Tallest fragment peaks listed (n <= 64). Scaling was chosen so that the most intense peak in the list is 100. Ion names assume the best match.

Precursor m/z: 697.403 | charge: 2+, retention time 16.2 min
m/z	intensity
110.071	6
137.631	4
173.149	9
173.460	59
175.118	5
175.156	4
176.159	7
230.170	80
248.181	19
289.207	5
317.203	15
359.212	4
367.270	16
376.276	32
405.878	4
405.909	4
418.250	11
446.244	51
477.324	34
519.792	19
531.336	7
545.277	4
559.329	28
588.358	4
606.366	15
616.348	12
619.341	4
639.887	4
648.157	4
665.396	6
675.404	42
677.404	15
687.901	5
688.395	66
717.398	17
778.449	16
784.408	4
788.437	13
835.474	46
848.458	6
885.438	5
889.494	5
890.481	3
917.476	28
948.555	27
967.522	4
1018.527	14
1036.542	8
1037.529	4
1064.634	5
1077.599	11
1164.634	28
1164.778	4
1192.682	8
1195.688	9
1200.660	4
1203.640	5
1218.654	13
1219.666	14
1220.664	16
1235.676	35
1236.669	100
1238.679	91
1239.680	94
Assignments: cleaved tag = 230.170 | a1 = 289.207 | b1 = 317.203 | y1 = 376.276 | a2 = 418.250 | b2 = 446.244 | y2 = 477.324 | a3 = 531.336 | b3 = 559.329 | y3-H2O = 588.358 | y3 = 606.366 | b4 = 616.348 | y4 = 677.404 | parent-H2O²⁺ = 688.395 | b5 = 717.398 | y5 = 778.449 | b6 = 788.437 | y6 = 835.474 | b7 = 917.476 | y7 = 948.555 | b8 = 1018.527 | y8 = 1077.599
Proposed peptides:
1. [TMT6plex]-SELGTAETK[TMT6plex] 99%
Modified residues: a TMT 6/10/11-plex tag on the N-terminus and a TMT 6/10/11-plex tag on K9; Calculated monoisotopic mass: 1392.7866 Da; Explained intensity: 44%; Protein: Spermatogenesis-associated protein 7 (SPATA7, Q9P0W8); Position in protein: 285-293; Precursor neutral mass: 1392.791 Da

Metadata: Organism of origin: Homo sapiens. Digestion protease: trypsin. Fragmentation was carried out by HCD, with Orbitrap Fusion as the instrument.